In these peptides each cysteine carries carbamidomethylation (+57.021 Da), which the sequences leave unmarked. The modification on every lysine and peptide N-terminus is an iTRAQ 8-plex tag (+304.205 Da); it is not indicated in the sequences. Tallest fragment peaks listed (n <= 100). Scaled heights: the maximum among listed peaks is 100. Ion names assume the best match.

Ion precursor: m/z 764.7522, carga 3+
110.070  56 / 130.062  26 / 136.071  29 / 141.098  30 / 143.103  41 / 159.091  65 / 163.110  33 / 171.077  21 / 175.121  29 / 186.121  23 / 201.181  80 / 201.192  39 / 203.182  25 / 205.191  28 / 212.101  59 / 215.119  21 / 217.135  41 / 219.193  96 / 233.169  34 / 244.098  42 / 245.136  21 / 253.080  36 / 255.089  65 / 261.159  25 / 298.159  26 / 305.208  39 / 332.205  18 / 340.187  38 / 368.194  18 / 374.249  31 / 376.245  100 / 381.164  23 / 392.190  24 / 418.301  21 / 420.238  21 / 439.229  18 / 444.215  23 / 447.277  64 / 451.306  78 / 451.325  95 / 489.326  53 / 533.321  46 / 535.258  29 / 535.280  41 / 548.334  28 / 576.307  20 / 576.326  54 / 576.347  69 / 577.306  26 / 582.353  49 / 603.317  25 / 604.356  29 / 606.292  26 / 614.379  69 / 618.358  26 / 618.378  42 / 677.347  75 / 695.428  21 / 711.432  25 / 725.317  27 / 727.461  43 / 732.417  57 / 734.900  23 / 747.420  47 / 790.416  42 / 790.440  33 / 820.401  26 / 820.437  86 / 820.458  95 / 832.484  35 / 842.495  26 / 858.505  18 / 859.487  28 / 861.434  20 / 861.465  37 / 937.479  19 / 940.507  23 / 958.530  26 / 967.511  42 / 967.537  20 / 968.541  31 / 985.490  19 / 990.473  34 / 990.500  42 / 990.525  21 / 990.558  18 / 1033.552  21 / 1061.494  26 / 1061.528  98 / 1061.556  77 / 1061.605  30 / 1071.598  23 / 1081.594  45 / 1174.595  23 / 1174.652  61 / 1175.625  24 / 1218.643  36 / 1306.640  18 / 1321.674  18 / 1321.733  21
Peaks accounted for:
376.245	b1
451.325	y1
489.326	b2
614.379	y2
618.378	b3
727.461	y3
747.420	b4
858.505	y4
861.465	b5
990.500	b6
1061.528	b7
1321.674	b9
Proposed peptide: AIEENEALFLMLYK
Certainty: confident, 99%
PTMs: only the fixed ones | Precursor mass error: -15.2 ppm | Bond coverage: 12 of 13 | Measured neutral mass: 2291.235 Da | Residues the ladder does not order: L8-F9

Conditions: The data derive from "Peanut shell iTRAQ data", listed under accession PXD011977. The sample is from Arachis hypogaea. Sample conditions: run type: fraction series; material: shell; extract: high-pH reversed-phase peptide fraction; itraq channels: mixed treatment conditions. Cleaved with trypsin. Instrument: TripleTOF 5600.